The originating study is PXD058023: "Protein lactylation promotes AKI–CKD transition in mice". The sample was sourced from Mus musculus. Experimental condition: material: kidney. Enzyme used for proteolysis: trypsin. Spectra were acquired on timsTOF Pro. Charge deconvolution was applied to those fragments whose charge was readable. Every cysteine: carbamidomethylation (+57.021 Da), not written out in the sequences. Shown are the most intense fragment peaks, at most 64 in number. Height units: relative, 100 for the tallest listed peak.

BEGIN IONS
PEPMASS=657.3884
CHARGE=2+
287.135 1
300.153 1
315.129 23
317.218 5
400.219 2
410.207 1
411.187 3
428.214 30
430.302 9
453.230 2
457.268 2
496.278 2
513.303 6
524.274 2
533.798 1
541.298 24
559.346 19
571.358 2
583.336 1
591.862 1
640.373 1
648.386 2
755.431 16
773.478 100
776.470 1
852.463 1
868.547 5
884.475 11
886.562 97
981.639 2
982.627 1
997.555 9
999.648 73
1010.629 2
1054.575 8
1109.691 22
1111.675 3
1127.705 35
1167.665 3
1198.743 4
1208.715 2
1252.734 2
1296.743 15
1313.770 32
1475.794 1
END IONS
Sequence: DAQLIK(hib)ELGLK - fairly confident, 90%
Calculated mass: 1312.7602 Da
Precursor mass error: +1.5 ppm
Source protein: Persulfide dioxygenase ETHE1, mitochondrial (Ethe1, Q9DCM0)
Residues: 61-71
Observed mass: 1312.762 Da
Residues whose order the peaks leave open: none
Fragment ions: 287.135 = a3, 315.129 = b3, 317.218 = y3, 400.219 = a4, 410.207 = b4-18, 411.187 = b4-17, 428.214 = b4, 430.302 = y4, 457.268 = internal IK(hib)E, 513.303 = a5, 524.274 = b5-17, 541.298 = b5, 559.346 = y5, 648.386 = prec-18^2, 755.431 = b6, 773.478 = y6, 868.547 = y7-18, 884.475 = b7, 886.562 = y7, 981.639 = y8-18, 982.627 = y8-17, 997.555 = b8, 999.648 = y8, 1054.575 = b9, 1109.691 = y9-18, 1127.705 = y9, 1167.665 = b10, 1198.743 = y10, 1313.770 = prec